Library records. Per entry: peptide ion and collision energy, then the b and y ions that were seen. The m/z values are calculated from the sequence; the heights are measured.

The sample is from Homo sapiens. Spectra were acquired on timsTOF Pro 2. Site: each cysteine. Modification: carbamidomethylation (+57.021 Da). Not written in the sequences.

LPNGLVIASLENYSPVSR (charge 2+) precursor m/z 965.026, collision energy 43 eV
262.151 | 999 y2; 382.208 | 495 b4; 458.272 | 574 y4; 495.293 | 578 b5; 545.304 | 546 y5; 594.361 | 328 b6; 707.445 | 786 b7; 708.367 | 453 y6
778.482 | 611 b8; 822.410 | 462 y7; 865.514 | 513 b9; 1107.641 | 555 b11; 1151.569 | 486 y10; 1222.606 | 204 y11; 1335.690 | 412 y12

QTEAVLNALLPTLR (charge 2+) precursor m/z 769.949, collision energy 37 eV
359.156 | 585 b3; 486.303 | 999 y4; 529.262 | 651 b5; 599.388 | 841 y5; 712.472 | 585 y6; 783.509 | 486 y7; 827.426 | 605 b8; 897.552 | 605 y8
1010.636 | 644 y9; 1109.704 | 408 y10; 1180.741 | 532 y11

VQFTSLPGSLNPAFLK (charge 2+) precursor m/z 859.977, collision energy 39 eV
228.134 | 482 b2; 375.203 | 198 b3; 407.265 | 581 y3; 476.250 | 469 b4; 563.282 | 478 b5; 575.355 | 986 y5; 676.366 | 831 b6; 773.419 | 228 b7
802.482 | 521 y7; 917.473 | 538 b9; 1043.588 | 999 y10; 1144.600 | 293 b11; 1156.672 | 207 y11; 1344.752 | 448 y13

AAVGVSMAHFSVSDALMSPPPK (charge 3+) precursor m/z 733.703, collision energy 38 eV
244.166 | 581 y2; 299.171 | 329 b4; 341.218 | 677 y3; 398.240 | 412 b5; 438.271 | 444 y4; 525.303 | 625 y5; 616.312 | 329 b7; 656.344 | 310 y6
680.322 | 313 b14++; 769.428 | 539 y7; 840.465 | 223 y8; 901.434 | 625 y17++; 950.968 | 539 y18++; 955.492 | 345 y9; 971.477 | 326 b10; 979.479 | 999 y19++
1029.013 | 262 y20++; 1042.524 | 300 y10; 1064.532 | 303 y21++; 1228.624 | 67 y12; 1244.609 | 297 b13

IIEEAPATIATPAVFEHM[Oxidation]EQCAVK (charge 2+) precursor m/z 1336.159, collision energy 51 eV
556.298 | 508 b5; 653.350 | 999 b6; 825.435 | 152 b8; 938.519 | 608 b9; 1009.556 | 497 b10; 1110.604 | 502 b11; 1561.714 | 199 y13

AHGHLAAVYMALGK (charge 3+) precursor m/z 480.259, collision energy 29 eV
294.156 | 717 b6++; 317.218 | 626 y3; 329.675 | 929 b7++; 379.209 | 385 b8++; 391.217 | 884 y7++; 403.184 | 999 b4; 460.741 | 815 b9++; 519.296 | 688 y5
587.305 | 172 b6; 587.326 | 941 y11++; 658.342 | 360 b7; 682.359 | 479 y6; 757.410 | 659 b8; 781.428 | 352 y7; 852.465 | 410 y8; 923.502 | 225 y9

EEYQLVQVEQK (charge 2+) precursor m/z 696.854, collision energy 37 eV
259.092 | 625 b2; 275.171 | 248 y2; 404.214 | 456 y3; 422.156 | 214 b3; 503.282 | 299 y4; 550.214 | 280 b4; 631.341 | 999 y5; 663.298 | 109 b5
730.409 | 820 y6; 762.367 | 173 b6; 843.493 | 467 y7; 890.425 | 61 b7; 971.552 | 181 y8; 989.494 | 65 b8; 1118.536 | 109 b9; 1134.615 | 91 y9

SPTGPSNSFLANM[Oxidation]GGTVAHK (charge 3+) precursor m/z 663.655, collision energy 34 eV
284.172 | 348 y2; 286.140 | 190 b3; 343.161 | 274 b4; 355.209 | 250 y3; 408.705 | 407 y8++; 440.214 | 360 b5; 465.727 | 419 y9++; 527.246 | 425 b6
555.325 | 708 y5; 612.346 | 259 y6; 641.289 | 262 b7; 669.368 | 300 y7; 728.321 | 613 b8; 731.859 | 452 y14++; 816.403 | 708 y8; 823.901 | 589 y16++
852.412 | 229 y17++; 875.389 | 999 b9; 902.936 | 164 y18++; 930.446 | 193 y9; 951.462 | 211 y19++; 988.473 | 369 b10; 1001.483 | 247 y10; 1059.510 | 333 b11
1114.567 | 247 y11; 1173.553 | 369 b12

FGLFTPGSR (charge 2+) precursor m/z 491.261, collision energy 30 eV
262.151 | 224 y2; 318.181 | 223 b3; 319.172 | 148 y3; 416.225 | 362 y4; 517.273 | 751 y5; 566.297 | 89 b5; 664.341 | 999 y6; 777.425 | 304 y7
834.447 | 270 y8

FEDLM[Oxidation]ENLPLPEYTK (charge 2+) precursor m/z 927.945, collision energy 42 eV
248.160 | 999 y2; 392.145 | 617 b3; 411.224 | 441 y3; 505.229 | 147 b4; 540.266 | 700 y4; 637.319 | 480 y5; 750.403 | 524 y6; 781.307 | 304 b6
895.350 | 426 b7; 960.540 | 274 y8; 1008.434 | 460 b8; 1218.571 | 343 b10